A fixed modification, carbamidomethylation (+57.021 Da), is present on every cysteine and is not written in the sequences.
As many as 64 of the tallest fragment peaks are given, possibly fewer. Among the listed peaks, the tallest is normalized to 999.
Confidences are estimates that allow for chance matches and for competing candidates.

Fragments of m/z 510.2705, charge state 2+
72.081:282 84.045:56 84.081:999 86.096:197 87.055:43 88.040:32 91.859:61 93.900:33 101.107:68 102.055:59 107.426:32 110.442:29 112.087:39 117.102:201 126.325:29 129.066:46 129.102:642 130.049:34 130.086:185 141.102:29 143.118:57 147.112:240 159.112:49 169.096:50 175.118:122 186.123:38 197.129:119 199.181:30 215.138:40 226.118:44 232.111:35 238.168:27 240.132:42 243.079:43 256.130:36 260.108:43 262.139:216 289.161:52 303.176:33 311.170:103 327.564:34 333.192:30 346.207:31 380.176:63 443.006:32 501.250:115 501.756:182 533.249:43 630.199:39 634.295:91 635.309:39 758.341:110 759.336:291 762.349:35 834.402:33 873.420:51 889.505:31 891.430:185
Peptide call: KGSITAAEDK, probability 0.99
Modified residues: none; Chemical formula: C42H74N12O17; Calculated mass: 1018.5295 Da; Mass error: -3.0 ppm; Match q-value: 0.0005; From protein: Pleiotropic ABC efflux transporter of multiple drugs (PDR5, P33302); Measured neutral mass: 1018.526 Da; Order not fixed by the main ion series: S3-I4, A6-E8
Marked peaks:
| m/z | ion |
|---|---|
| 84.045 | immonium E-H2O |
| 84.081 | immonium K-NH3 |
| 86.096 | immonium L/I |
| 101.107 | a1 |
| 102.055 | immonium E |
| 129.102 | y1-H2O |
| 130.086 | y1-NH3 |
| 147.112 | y1 |
| 169.096 | b2-NH3 |
| 186.123 | b2 |
| 256.130 | b3-NH3 |
| 262.139 | y2 |
| 501.756 | prec-NH3(2+) |
| 533.249 | y5 |
| 634.295 | y6 |
| 834.402 | y8 |
| 873.420 | b9 |
| 891.430 | y9 |

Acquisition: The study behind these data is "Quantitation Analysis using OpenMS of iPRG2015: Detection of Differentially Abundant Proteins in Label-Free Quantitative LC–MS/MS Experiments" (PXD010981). The sample is from Saccharomyces cerevisiae. Conditions of this sample: strain: S288c (ATCC 204508); material: tryptic digest of whole cells with spiked-in protein digests; spike-in mixture: sample 1. Proteins were digested with trypsin. Spectra from Q Exactive, fragmentation method HCD.